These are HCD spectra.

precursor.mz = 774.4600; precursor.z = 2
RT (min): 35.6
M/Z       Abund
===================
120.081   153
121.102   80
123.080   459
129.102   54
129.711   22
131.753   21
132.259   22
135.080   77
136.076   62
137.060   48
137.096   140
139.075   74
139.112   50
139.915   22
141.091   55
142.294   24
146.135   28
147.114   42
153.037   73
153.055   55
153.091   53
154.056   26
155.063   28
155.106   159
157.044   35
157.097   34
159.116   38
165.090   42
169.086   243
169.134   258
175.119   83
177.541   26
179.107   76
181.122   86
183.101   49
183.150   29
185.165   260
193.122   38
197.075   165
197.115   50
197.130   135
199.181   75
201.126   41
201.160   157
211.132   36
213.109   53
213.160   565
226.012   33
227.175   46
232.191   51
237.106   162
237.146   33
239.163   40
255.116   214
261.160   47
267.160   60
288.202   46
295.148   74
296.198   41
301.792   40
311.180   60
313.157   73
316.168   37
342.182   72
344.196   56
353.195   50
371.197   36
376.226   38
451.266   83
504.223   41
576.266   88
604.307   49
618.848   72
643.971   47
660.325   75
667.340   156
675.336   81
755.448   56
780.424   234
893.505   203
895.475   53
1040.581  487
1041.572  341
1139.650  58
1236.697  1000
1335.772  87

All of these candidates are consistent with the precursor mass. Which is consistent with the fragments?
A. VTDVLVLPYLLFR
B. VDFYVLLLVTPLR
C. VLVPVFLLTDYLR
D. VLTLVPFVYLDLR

Result: C, VLVPVFLLTDYLR.

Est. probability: 99%
Identified fragments: 120.081: imm. F, 136.076: imm. Y, 175.119: y1, 185.165: a2, 213.160: b2, 288.202: y2, 296.198: internal VPV, 344.196: internal PVF, 451.266: y3, 618.848: y10++, 667.340: y5, 780.424: y6, 893.505: y7, 1040.581: y8, 1139.650: y9, 1236.697: y10, 1335.772: y11